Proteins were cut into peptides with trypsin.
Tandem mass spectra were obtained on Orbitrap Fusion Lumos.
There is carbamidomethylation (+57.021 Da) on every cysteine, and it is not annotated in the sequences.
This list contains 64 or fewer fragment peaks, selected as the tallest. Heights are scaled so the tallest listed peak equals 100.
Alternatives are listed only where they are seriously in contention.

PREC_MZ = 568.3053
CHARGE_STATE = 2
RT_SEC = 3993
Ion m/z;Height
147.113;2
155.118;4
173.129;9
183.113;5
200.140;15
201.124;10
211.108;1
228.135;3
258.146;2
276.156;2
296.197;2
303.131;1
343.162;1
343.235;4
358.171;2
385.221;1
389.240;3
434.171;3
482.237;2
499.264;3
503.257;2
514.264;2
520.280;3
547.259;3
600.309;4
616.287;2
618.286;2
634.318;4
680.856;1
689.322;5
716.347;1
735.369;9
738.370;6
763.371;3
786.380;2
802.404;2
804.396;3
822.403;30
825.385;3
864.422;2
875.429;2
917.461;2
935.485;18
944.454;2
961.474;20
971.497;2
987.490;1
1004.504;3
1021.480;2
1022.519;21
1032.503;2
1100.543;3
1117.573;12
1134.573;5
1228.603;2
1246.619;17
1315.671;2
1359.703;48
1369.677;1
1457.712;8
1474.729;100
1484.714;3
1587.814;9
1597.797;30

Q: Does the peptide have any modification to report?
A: No, none.

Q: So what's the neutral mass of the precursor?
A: It comes to 1134.596 Da, via (m/z − 1.00728) × 2.

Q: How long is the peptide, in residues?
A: It has 10 residues.

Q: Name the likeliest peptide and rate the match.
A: LSLSTNMIEK - 0.99

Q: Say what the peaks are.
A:
m/z 147.113: y1
m/z 173.129: a2
m/z 183.113: b2-H2O
m/z 201.124: b2
m/z 258.146: y2-H2O
m/z 276.156: y2
m/z 296.197: b3-H2O
m/z 303.131: internal STN
m/z 389.240: y3
m/z 434.171: internal STNM
m/z 503.257: y4-NH3
m/z 520.280: y4
m/z 634.318: y5
m/z 735.369: y6
m/z 804.396: y7-H2O
m/z 822.403: y7
m/z 935.485: y8
m/z 1004.504: y9-H2O
m/z 1022.519: y9

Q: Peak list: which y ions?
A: y1, y2, y3, y4, y5, y6, y7, y8 and y9.

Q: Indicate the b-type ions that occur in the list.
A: b2.

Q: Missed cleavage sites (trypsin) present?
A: The peptide contains none.

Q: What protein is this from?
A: Dynein axonemal light chain 1 (g.6666, A0A1B6FSZ3, Cuerna arida), residues 53 to 62.